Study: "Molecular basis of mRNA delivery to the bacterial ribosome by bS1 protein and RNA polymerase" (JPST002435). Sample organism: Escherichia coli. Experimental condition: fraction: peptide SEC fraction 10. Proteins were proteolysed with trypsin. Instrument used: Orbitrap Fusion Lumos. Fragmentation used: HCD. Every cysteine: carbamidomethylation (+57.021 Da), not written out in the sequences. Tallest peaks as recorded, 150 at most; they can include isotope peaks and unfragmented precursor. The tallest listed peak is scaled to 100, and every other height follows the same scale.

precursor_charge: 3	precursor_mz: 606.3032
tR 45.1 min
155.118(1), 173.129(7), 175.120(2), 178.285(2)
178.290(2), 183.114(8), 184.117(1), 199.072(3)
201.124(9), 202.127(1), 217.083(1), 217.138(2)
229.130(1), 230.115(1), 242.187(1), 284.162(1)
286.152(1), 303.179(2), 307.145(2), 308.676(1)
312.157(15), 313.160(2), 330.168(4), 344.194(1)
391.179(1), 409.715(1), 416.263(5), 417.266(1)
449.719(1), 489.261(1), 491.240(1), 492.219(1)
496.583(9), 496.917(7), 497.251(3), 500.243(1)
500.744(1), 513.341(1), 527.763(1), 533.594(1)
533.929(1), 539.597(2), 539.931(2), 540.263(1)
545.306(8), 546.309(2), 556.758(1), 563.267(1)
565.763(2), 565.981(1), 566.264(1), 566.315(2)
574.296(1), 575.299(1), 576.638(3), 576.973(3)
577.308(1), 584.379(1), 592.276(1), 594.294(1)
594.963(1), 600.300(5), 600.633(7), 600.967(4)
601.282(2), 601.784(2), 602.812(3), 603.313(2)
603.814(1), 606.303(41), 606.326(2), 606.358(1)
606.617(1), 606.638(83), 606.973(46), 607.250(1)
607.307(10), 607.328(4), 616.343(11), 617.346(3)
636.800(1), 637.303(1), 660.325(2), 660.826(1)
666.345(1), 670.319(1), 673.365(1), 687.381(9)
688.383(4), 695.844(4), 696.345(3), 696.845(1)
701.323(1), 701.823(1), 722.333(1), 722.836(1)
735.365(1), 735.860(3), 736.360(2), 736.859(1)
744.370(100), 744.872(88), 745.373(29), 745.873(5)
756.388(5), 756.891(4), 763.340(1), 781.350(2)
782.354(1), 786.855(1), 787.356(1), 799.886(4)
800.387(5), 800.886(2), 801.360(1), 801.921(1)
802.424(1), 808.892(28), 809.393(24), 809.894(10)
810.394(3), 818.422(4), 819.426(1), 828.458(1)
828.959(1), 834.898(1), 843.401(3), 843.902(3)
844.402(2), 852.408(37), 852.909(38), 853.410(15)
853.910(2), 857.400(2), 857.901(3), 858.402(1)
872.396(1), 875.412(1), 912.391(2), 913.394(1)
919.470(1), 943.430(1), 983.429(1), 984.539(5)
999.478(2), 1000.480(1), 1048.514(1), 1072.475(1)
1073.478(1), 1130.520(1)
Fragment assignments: 173.129 is a(2) | 175.120 is y(1) | 183.114 is b(2)-H2O | 184.117 is b(2)-H2O 13C | 199.072 is int(SE-H2O) | 201.124 is b(2) | 202.127 is b(2) 13C | 217.083 is int(SE) | 286.152 is y(2)-NH3 | 303.179 is y(2) | 308.676 is y(5)^2+ | 312.157 is b(3)-H2O | 313.160 is b(3)-H2O 13C | 330.168 is b(3) | 344.194 is y(6)^2+ | 409.715 is y(7)^2+ | 416.263 is y(3) | 417.266 is y(3) 13C | 449.719 is b(8)^2+ | 491.240 is b(9)-H2O^2+ | 496.583 is y(13)^3+ | 496.917 is y(13)^3+ 13C | 497.251 is y(13)^3+ 13C2 | 500.243 is b(9)^2+ | 500.744 is b(9)^2+ 13C | 539.597 is y(14)^3+ | 539.931 is y(14)^3+ 13C | 540.263 is y(14)^3+ 13C2 | 545.306 is y(4) | 546.309 is y(4) 13C | 556.758 is b(10)-H2O^2+ | 565.763 is b(10)^2+ | 566.264 is b(10)^2+ 13C | 592.276 is b(11)-H2O^2+ | 594.294 is y(10)-NH3^2+ | 600.300 is precursor-H2O^3+ | 600.633 is precursor-NH3^3+ | 600.967 is precursor-NH3^3+ 13C | 601.282 is b(11)^2+ | 601.784 is b(11)^2+ 13C | 602.812 is y(10)^2+ | 603.313 is y(10)^2+ 13C | 603.814 is y(10)^2+ 13C2 | 606.303 is precursor^3+ | 616.343 is y(5) | 617.346 is y(5) 13C | 636.800 is b(12)^2+ | 637.303 is b(12)^2+ 13C | 660.325 is y(11)^2+ | 660.826 is y(11)^2+ 13C | 670.319 is int(PADRET) | 687.381 is y(6) | 688.383 is y(6) 13C | 695.844 is y(12)^2+ | 696.345 is y(12)^2+ 13C | 696.845 is y(12)^2+ 13C2 | 701.323 is b(13)^2+ | 701.823 is b(13)^2+ 13C | 735.365 is y(13)-H2O^2+ | 735.860 is y(13)-NH3^2+ | 736.360 is y(13)-NH3^2+ 13C | 736.859 is y(13)-NH3^2+ 13C2 | 744.370 is y(13)^2+ | 744.872 is y(13)^2+ 13C | 745.373 is y(13)^2+ 13C2 | 745.873 is y(13)^2+ 13C3 | 799.886 is y(14)-H2O^2+ | 800.387 is y(14)-H2O^2+ 13C | 800.886 is y(14)-H2O^2+ 13C2 | 808.892 is y(14)^2+ | 809.393 is y(14)^2+ 13C | 809.894 is y(14)^2+ 13C2 | 810.394 is y(14)^2+ 13C3 | 818.422 is y(7) | 819.426 is y(7) 13C | 843.401 is y(15)-H2O^2+ | 843.902 is y(15)-H2O^2+ 13C | 844.402 is y(15)-H2O^2+ 13C2 | 852.408 is y(15)^2+ | 852.909 is y(15)^2+ 13C | 853.410 is y(15)^2+ 13C2 | 853.910 is y(15)^2+ 13C3 | 919.470 is y(8) | 999.478 is b(9) | 1000.480 is b(9) 13C | 1048.514 is y(9) | 1130.520 is b(10)
Candidate: LSEPADRETMAAELQR (prob. 99%)
Precursor error: +5.1 ppm
Intensity explained: 74%
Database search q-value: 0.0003
Neutral mass: 1815.888 Da